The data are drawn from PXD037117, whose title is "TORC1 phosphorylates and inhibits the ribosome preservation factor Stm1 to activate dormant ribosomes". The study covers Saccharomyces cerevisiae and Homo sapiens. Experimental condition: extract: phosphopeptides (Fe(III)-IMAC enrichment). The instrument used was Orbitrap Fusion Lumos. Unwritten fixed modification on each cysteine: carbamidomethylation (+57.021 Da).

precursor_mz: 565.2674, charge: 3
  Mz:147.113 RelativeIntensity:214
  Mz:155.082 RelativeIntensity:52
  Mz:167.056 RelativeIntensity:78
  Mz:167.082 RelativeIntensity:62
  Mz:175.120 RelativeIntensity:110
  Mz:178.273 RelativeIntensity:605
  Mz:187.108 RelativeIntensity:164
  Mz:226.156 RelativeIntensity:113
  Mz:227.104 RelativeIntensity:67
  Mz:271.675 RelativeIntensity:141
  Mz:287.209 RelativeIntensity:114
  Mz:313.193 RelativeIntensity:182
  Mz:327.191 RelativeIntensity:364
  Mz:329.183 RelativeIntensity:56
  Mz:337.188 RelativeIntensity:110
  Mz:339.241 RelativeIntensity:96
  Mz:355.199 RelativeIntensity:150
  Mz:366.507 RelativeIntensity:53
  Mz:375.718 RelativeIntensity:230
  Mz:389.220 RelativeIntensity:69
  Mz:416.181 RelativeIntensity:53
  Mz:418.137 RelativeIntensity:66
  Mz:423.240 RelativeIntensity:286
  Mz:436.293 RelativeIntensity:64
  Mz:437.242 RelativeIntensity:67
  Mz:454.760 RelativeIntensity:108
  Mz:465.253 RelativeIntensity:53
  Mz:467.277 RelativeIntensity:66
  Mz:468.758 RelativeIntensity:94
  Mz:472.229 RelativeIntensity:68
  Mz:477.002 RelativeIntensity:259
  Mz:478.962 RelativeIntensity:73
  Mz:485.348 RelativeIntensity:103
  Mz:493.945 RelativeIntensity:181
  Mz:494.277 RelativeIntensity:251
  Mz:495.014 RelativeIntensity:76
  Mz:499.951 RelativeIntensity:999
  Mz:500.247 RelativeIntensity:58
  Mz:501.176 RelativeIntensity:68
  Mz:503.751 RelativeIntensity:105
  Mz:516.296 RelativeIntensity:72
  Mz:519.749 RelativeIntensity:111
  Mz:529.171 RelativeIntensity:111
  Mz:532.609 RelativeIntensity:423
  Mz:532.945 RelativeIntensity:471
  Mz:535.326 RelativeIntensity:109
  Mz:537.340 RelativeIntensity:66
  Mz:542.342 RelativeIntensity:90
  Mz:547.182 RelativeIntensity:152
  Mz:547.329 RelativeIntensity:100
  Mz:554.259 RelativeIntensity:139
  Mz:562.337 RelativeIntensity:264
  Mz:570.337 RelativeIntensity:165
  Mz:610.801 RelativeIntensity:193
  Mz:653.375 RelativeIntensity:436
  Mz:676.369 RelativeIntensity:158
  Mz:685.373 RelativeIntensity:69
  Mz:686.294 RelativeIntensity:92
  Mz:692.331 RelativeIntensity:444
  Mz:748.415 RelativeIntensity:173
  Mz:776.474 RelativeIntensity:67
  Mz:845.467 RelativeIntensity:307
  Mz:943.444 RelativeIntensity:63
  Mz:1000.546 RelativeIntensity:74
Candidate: unassigned
Observed mass: 1692.780 Da